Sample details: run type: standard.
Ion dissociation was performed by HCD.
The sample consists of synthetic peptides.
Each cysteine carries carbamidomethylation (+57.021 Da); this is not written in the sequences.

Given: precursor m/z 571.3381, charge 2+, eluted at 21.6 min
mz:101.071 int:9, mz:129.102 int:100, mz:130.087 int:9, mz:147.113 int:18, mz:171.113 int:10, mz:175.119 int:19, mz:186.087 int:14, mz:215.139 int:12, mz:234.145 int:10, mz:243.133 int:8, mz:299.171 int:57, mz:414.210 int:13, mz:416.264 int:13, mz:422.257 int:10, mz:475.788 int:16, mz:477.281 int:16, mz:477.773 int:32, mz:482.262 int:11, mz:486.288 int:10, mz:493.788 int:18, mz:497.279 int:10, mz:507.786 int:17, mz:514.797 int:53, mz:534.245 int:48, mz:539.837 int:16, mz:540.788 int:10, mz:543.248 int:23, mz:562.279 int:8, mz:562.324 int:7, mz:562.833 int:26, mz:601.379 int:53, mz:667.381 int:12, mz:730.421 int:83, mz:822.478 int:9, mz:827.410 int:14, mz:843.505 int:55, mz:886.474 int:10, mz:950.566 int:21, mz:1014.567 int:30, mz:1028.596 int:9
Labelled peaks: y1 +R 175.119, y3 +LQ 416.264, y5 +GK 601.379, y6 +E 730.421, y7 +I 843.505, y7 2+ 422.257, y8 2+ +Q 486.288, y9 2+ +G 514.797, b2 +LG 171.113, b3 +Q 299.171, y8-H2O 2+ 477.281, y8-NH3 2+ 477.773, b8-NH3 822.478, GQ internal 186.087, IE-CO internal 215.139, IE internal 243.133, Imm-Q 101.071
Shortlist:
- LGQIEGKLQR | near certain
PTMs: none | Molecular formula: C49H88N16O15